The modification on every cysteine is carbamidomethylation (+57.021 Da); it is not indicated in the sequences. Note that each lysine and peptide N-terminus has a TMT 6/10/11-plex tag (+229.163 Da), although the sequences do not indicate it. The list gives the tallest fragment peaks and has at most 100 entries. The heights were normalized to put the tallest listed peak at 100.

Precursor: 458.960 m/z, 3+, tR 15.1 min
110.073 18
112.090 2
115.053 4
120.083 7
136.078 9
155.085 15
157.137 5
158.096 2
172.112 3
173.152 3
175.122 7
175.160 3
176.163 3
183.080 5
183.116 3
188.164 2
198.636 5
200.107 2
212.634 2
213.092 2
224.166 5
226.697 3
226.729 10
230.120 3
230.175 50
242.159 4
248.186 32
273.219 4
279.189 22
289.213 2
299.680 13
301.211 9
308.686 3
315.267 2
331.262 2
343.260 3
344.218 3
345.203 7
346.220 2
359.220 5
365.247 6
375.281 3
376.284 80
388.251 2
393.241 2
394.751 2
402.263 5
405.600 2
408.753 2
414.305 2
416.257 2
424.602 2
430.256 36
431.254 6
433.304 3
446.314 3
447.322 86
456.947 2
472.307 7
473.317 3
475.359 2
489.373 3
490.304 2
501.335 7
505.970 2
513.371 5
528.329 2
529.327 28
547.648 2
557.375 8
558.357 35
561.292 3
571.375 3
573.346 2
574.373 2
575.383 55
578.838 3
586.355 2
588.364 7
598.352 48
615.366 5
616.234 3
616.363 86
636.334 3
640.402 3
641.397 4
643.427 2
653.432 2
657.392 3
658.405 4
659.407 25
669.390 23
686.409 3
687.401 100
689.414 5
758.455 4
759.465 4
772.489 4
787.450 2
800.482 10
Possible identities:
1) AEVSAIQAK [0.99]
Calculated mass: 1373.8284 Da
Intensity explained: 69%
Cleavages seen: 8 of 8
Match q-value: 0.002
Protein match: Chaperone protein ClpC1, chloroplastic (CLPC1, Q9FI56)
Fragment assignments:
* 172.112 = int. QA-CO
* 200.107 = int. QA
* 224.166 = y2++
* 230.175 = intact tag
* 242.159 = int. IQ
* 273.219 = a1
* 301.211 = b1
* 376.284 = y1
* 402.263 = a2
* 430.256 = b2
* 431.254 = b2 13C
* 447.322 = y2
* 473.317 = y7++
* 501.335 = a3
* 529.327 = b3
* 557.375 = y3-H2O
* 558.357 = y3-NH3
* 575.383 = y3
* 588.364 = a4
* 598.352 = b4-H2O
* 616.363 = b4
* 659.407 = a5
* 669.390 = b5-H2O
* 687.401 = b5
* 772.489 = a6
* 800.482 = b6

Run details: The sample was obtained from Arabidopsis thaliana. Recorded for this sample: material: whole seedlings. Enzyme: trypsin. Instrument: Q Exactive; fragmentation: HCD.